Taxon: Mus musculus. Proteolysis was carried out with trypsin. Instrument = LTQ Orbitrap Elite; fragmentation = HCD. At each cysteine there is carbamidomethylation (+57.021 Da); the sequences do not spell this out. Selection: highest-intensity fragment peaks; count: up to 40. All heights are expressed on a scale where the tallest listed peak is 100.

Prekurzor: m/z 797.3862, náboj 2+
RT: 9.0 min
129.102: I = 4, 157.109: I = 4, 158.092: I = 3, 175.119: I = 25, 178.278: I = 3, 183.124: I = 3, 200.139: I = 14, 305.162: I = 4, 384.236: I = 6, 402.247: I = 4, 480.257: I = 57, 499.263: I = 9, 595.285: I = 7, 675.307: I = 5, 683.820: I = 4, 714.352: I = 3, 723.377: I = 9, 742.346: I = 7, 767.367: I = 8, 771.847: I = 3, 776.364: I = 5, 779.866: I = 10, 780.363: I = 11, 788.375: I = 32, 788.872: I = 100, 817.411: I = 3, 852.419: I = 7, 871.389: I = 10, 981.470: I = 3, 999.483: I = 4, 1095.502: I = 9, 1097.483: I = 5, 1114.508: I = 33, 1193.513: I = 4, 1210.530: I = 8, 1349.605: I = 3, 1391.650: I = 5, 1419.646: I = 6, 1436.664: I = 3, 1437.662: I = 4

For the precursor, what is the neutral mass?
Take the m/z, subtract 1.00728, multiply what remains by 2, and you get 1592.758 Da.

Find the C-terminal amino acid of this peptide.
R (arginine).

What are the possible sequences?
- NIRDNEEKDSAFR - almost certain, 99%

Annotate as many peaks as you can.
[(175.12, "y1+"), (480.26, "y4+"), (595.29, "y5+"), (723.38, "y6+"), (852.42, "y7+"), (981.47, "y8+"), (1095.50, "y9+"), (1210.53, "y10+"), (683.82, "y11++"), (384.24, "b3+"), (499.26, "b4+"), (742.35, "b6+"), (871.39, "b7+"), (999.48, "b8+"), (1114.51, "b9+"), (1419.65, "b12+"), (157.11, "y1-H2O+"), (158.09, "y1-NH3+"), (305.16, "y2-NH3+"), (1193.51, "y10-NH3+"), (1349.61, "y11-NH3+"), (675.31, "y11-NH3++"), (1097.48, "b9-NH3+"), (200.14, "a2+"), (714.35, "a6+"), (1391.65, "a12+"), (788.38, "precursor-H2O++"), (788.87, "precursor-NH3++")]

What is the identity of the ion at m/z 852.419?
m/z 852.419 represents y7+, namely the last 7 residues (EKDSAFR), charge 1+.

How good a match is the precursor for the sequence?
The m/z should be 797.3844 in theory, so the error is +2.2 ppm.